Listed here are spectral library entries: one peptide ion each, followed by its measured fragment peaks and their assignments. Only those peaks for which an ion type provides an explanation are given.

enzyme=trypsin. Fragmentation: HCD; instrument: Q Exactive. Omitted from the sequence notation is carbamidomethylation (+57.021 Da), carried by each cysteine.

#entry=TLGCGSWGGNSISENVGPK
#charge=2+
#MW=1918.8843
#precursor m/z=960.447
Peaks
[187.144, 823] <a2>, [201.123, 136] <int SI>, [215.139, 372] <b2>, [218.059, 200] <int GC>, [226.156, 129] <y2-H2O>, [244.165, 745] <y2>, [274.118, 147] <int SW>, [301.187, 918] <y3>
[400.257, 193] <y4>, [514.299, 215] <y5>, [730.373, 922] <y7>, [930.487, 488] <y9>, [1101.556, 174] <y11>, [1158.578, 999] <y12>
Match probability: 0.99